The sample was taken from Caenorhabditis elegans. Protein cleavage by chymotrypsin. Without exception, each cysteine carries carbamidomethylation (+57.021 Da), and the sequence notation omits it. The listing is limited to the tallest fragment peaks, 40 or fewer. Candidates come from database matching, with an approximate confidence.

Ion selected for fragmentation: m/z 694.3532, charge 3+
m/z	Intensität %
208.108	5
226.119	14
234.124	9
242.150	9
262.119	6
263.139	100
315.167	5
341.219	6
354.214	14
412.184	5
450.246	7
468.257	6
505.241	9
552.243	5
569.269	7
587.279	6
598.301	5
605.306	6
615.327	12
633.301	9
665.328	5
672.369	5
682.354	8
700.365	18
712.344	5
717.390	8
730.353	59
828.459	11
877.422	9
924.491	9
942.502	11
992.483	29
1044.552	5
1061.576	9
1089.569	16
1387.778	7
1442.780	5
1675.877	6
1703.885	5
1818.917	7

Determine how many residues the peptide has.
Residue count: 19.

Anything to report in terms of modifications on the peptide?
No, nothing to report.

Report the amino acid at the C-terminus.
It is phenylalanine (F).

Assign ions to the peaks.
263.139 (y2); 992.483 (y9); 700.365 (b7); 1089.569 (b10); 354.214 (PGAK internal); 226.119 (b2-H2O); 615.327 (PGAKNF internal); 828.459 (b8); 942.502 (b9); 234.124 (NF-CO internal); 877.422 (y8-H2O); 1061.576 (a10); 924.491 (b9-H2O); 505.241 (KNFD internal); 682.354 (b7-H2O); 1818.917 (b17); 569.269 (b6-H2O); 468.257 (PGAKN internal); 587.279 (b6); 262.119 (NF internal); 672.369 (a7); 1703.885 (b16); 1442.780 (b14); 412.184 (b4-NH3); 315.167 (b3)

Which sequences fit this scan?
KDANGTIKNFPGAKNFDPF
Match probability: 0.99

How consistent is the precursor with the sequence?
The calculated m/z is 694.3532, so the error is 0.0 ppm.

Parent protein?
Glutamate dehydrogenase (gdh-1, Q23621), residues 330 to 348.

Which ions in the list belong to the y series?
y2 and y9.

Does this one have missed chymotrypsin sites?
The chain stayed uncut after F16, which makes 1.